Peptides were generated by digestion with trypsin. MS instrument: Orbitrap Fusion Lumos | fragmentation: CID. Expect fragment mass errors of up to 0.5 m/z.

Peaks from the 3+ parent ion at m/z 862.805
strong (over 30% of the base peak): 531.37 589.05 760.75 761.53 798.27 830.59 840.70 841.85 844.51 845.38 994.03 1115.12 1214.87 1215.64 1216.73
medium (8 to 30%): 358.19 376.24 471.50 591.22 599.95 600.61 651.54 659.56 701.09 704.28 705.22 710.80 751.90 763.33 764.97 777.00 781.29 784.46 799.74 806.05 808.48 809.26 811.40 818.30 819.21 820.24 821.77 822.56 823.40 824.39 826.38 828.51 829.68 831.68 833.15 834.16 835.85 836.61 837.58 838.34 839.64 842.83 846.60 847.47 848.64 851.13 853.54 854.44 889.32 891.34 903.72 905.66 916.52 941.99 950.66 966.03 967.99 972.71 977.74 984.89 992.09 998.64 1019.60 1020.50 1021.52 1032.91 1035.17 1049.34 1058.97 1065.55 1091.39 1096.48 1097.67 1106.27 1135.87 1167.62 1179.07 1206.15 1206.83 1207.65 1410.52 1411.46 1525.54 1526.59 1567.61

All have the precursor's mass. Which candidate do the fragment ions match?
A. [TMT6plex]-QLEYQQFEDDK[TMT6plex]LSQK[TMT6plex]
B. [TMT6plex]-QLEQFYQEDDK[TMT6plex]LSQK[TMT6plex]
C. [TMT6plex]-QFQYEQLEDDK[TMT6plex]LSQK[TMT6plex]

Chosen: A ([TMT6plex]-QLEYQQFEDDK[TMT6plex]LSQK[TMT6plex]). Ion matches (b and y): 23 for A, 17 for B and 15 for C.

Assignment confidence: very strong, 99%
Peaks accounted for: {"y5 2+": 531.37, "y12 2+": 994.03, "y14 2+": 1115.12, "y6 2+": 589.05, "b11 2+": 941.99, "b12 2+": 998.64, "y9 2+": 784.46, "b14 2+ or y14-H2O 2+": 1106.27, "b4 or b10 2+": 763.33, "y3": 591.22, "y1": 376.24, "y4": 704.28, "b2": 471.50, "b1": 358.19, "b5": 891.34, "b6": 1019.60}